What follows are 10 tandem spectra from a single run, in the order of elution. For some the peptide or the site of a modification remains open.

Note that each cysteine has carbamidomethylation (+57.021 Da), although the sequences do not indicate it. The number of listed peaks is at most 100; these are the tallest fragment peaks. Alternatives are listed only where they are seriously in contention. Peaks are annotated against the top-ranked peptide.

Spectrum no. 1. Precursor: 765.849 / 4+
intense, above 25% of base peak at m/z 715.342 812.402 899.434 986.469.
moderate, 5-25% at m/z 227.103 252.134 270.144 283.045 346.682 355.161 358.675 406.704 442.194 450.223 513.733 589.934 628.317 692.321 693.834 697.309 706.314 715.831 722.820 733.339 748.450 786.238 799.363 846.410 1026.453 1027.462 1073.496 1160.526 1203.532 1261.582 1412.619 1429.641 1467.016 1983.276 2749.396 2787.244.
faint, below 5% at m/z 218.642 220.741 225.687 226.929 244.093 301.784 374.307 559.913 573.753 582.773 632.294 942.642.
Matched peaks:
812.402  y7
899.434  y8
715.342  y6
986.469  y9
406.704  y7^2
1160.526  y11
1429.641  y14
1073.496  y10
227.103  int(PE)
270.144  int(TPA)
355.161  int(PEQ)
1261.582  y12
450.223  y8^2
1412.619  y14-17
252.134  int(TPA-18)
628.317  y5
442.194  int(PEQS)
244.093  int(AN(deam)G)
Sequences that fit:
1. MAPEQSQNRAN(deam)GASSTPATSSSSPSSQTHR [70%]
2. MAPEQSQN(deam)RANGASSTPATSSSSPSSQTHR [10%]
Observed mass: 3059.367 Da

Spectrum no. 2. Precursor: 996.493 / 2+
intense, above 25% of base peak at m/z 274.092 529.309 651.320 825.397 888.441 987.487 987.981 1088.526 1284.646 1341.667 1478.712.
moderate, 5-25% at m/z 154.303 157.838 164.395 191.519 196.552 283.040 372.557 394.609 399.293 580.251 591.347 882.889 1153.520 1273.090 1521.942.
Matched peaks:
987.981  p-17^2
1341.667  y13
529.309  y5
825.397  y16^2
1284.646  y12
651.320  b6
987.487  p-18^2
888.441  y8
1478.712  y14
1088.526  y10
Sequences that fit:
1. KVN(deam)GNHGPVAETEEPVTGR [90%]
Mods: deamidation on N3
Calculated monoisotopic mass: 1990.9708 Da
Observed mass: 1990.971 Da

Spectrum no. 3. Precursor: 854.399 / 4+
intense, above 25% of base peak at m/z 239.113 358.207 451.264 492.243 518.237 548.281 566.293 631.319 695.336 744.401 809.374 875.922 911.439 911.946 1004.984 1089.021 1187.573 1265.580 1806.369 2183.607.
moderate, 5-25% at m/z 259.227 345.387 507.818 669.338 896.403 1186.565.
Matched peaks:
358.207  y3
518.237  y4
566.293  b5
911.946  y16^2 M+1
451.264  b4
239.113  b2
911.439  y16^2
695.336  b6
809.374  b7
744.401  y6
875.922  y15^2
631.319  y5
548.281  b5-18
1265.580  y10
896.403  b8
Sequences that fit:
1. HTIVDENSNGN(deam)GPAWASGVNKDDYQLICPNK [35%]
2. HTIVDENSN(deam)GNGPAWASGVNKDDYQLICPNK [25%]
3. HTIVDENSNGNGPAWASGVNKDDYQLICPNK selected as M+1 [10%]
4. HTIVDENSNGNGPAWASGVN(deam)KDDYQLICPNK [5%]
Observed mass: 3413.567 Da

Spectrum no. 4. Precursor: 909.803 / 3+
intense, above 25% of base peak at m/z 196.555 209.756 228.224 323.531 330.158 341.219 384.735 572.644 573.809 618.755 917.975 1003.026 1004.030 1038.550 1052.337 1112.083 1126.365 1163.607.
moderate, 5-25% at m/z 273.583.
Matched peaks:
917.975  y17^2
1038.550  y20^2
1112.083  y21^2
573.809  y11^2
1003.026  y19^2
Sequences that fit:
1. VSDTTFAGIPVTVYEPPAGGEGHLRR selected as M+1 [60%]
Observed mass: 2726.387 Da (M+1 peak)

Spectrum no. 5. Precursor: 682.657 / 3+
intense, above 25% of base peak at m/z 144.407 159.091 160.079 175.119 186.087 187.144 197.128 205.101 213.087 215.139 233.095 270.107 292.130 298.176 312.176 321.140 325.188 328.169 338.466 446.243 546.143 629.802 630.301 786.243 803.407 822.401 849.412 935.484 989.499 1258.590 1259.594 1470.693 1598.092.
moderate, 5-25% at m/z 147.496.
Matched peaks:
630.301  y10^2 M+1
629.802  y10^2
175.119  y1
989.499  y7
1259.594  y10 M+1
270.107  int(DPG)
312.176  y2
233.095  b2
803.407  y6
205.101  a2
1470.693  y12
1258.590  y10
328.169  b3-18
159.091  immonium W
Sequences that fit:
1. MTLTQPDPGDWNTYLHR selected as M+1 [90%]
Mods: none
Calculated monoisotopic mass: 2043.9473 Da
Observed mass: 2044.949 Da (M+1 peak)

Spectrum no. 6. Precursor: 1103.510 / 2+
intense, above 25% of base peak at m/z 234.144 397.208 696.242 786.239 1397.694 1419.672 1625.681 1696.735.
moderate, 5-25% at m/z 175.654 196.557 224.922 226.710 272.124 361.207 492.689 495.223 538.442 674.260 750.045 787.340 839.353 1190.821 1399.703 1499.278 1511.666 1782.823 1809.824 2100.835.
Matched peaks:
1419.672  y13
397.208  y3
234.144  y2
1625.681  b16
1696.735  b17
787.340  b8
1809.824  b18
674.260  b7
272.124  b3
Sequences that fit:
1. AAEATDDIPYAIAADDAIYSK + a sodium ion in place of a proton (+21.982 Da) (site open) [40%]
Observed mass: 2205.005 Da

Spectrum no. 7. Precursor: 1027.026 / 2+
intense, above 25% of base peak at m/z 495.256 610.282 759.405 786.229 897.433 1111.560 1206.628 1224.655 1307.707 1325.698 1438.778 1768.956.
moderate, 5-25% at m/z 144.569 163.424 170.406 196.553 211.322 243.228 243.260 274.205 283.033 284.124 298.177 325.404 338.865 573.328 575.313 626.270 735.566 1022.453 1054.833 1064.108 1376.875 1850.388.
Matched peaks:
1111.560  y10
1325.698  y12
897.433  y8
1224.655  y11
610.282  y5
495.256  y4
1438.778  y13
1206.628  y11-18
Sequences that fit:
1. VN(deam)NANTLTITLSSLDFNSK [40%]
2. VNNAN(deam)TLTITLSSLDFNSK [30%]
3. VNN(deam)ANTLTITLSSLDFNSK [20%]
Observed mass: 2052.037 Da

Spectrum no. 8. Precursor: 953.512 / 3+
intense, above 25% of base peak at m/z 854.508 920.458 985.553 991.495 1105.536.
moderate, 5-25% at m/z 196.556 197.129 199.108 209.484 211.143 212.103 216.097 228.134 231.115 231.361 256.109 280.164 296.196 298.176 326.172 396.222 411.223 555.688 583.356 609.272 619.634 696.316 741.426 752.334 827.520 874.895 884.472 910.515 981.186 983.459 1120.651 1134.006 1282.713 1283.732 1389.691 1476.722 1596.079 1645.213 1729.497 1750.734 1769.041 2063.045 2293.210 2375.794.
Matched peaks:
985.553  b9
920.458  y8
1105.536  y10
854.508  b8
991.495  y9
298.176  int(PSI)
1476.722  y14
228.134  int(NL)
609.272  y5
1282.713  b12
741.426  b7
583.356  b5
1389.691  y13
199.108  int(PT)
280.164  int(PSI-18)
396.222  int(LNAP)
Sequences that fit:
1. LRVVDASIMPSIVSGNLNAPTIMMAEK selected as M+1 [90%]
Mods: none
Calculated monoisotopic mass: 2856.4911 Da
Observed mass: 2857.514 Da (M+1 peak)

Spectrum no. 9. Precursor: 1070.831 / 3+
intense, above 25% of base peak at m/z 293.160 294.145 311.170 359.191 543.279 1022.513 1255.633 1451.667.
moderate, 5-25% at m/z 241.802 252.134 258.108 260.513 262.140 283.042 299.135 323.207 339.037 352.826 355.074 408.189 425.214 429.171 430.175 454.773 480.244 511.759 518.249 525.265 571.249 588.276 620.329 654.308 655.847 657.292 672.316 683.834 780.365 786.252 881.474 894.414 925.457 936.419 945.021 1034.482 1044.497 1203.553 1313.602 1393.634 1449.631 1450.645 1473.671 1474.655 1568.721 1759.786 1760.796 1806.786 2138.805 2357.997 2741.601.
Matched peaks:
1022.513  y10
1451.667  y14
311.170  b3
543.279  y5
294.145  b3-17
359.191  y3
293.160  b3-18
1450.645  y26^2
511.759  y10^2
672.316  y6
654.308  y6-18
425.214  b4
925.457  y9
252.134  int(PPG)
1760.796  b15 M+1
299.135  int(PSN)
480.244  int(PPGVE)
571.249  b5-17
408.189  b4-17
262.140  y2
1393.634  y25^2
1759.786  b15
588.276  b5
1034.482  b9
525.265  y5-18
430.175  int(PSNM)
Sequences that fit:
1. NPVNYFAEVEQLAFDPSNMPPGVEPSPDK + a sodium ion in place of a proton (+21.982 Da) (site open) [40%]
Observed mass: 3209.471 Da

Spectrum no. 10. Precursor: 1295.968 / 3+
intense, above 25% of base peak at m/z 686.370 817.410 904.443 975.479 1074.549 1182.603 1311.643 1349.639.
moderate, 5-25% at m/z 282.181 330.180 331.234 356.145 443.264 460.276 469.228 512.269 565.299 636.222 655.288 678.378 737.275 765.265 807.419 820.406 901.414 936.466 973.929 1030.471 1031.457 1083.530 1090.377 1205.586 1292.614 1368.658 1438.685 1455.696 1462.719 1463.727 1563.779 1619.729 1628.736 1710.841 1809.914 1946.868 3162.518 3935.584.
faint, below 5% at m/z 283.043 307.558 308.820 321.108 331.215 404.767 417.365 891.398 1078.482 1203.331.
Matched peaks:
686.370  y6
904.443  y8
1182.603  b11
817.410  y7
975.479  y9
1074.549  y10
1311.643  b12
356.145  int(PEE)
1083.530  b10
936.466  b9
1455.696  b14
331.234  y3
469.228  int(PEEI)
807.419  b8
678.378  b7
1946.868  b19
282.181  b3
460.276  y4
565.299  b6
655.288  int(PADLEE)
1368.658  b13
Sequences that fit:
1. APLPADLEEFVEGSGDDGFIVFTLGSM(ox)VASMPEEIAK selected as M+1 [90%]
Mods: oxidation on M27
Calculated monoisotopic mass: 3883.8424 Da
Observed mass: 3884.882 Da (M+1 peak)

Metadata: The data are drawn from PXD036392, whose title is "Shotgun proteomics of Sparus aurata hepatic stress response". In terms of species, the sample is from Sparus aurata. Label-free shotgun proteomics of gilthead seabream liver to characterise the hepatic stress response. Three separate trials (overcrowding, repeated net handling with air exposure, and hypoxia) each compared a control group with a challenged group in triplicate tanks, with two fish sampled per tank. Sample conditions: material: liver; trial: overcrowding; time: 54 days. For digestion, trypsin was used. MS instrument: Q Exactive.